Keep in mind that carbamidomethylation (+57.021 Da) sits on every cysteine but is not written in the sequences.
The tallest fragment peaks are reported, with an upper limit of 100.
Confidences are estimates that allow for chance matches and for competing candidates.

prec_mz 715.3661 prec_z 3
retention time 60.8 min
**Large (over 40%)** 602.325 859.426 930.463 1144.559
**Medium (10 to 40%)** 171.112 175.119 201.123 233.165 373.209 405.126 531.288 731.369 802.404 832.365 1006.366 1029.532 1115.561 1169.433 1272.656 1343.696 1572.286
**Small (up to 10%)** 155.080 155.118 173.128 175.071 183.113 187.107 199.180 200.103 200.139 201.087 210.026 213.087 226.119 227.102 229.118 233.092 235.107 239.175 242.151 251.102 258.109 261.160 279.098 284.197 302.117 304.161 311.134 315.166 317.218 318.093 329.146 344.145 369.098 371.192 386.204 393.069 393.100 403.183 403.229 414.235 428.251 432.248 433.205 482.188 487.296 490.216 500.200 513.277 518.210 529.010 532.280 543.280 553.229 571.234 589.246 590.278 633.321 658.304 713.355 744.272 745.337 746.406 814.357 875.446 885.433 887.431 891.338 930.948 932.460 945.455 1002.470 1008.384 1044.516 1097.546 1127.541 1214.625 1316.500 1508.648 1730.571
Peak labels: 175.119 [y1], 304.161 [y2], 403.229 [y3], 531.288 [y4], 602.325 [y5], 731.369 [y6], 802.404 [y7], 859.426 [y8], 930.463 [y9], 1029.532 [y10], 1144.559 [y11], 1272.656 [y12], 1343.696 [y13], 887.431 [y17^2], 930.948 [y18^2], 171.112 [b2], 284.197 [b3], 1115.561 [b11], 1214.625 [b12], 386.204 [y3-NH3], 513.277 [y4-H2O], 713.355 [y6-H2O], 1127.541 [y11-NH3], 1097.546 [b11-H2O], 173.128 [int IS-CO], 175.071 [int SS], 183.113 [int IS-H2O], 200.103 [int AQ], 200.139 [int AK], 201.087 [int AE], 201.123 [int IS], 229.118 [int DL], 258.109 [int GAE], 311.134 [int EAQ-H2O], 315.166 [int AKD], 318.093 [int SDD], 329.146 [int EAQ], 344.145 [int DDL], 403.183 [int ISSD], 405.126 [int SSDD], 414.235 [int AKDV], 428.251 [int DLAK]
Putative IDs:
- GLISSDDLAKDVAGAEAQVER (99%)
Modified residues: none; Elemental formula: C89H150N26O35; Monoisotopic mass: 2143.0757 Da; Precursor mass error: +0.4 ppm; Explained intensity: 69%; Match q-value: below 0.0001; From protein: Spectrin alpha chain (A0A5K4F8H0); Position in protein: 384-404; Precursor neutral mass: 2143.076 Da; Residues the ladder does not order: G1-L2, S5-L8

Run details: Species: Schistosoma mansoni. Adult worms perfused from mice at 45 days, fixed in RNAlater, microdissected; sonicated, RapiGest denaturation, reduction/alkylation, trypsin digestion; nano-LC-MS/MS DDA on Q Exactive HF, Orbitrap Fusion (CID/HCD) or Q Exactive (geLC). Recorded for this sample: material: esophageal fragment; time: adult, 45 days after mouse infection. Digestion: trypsin.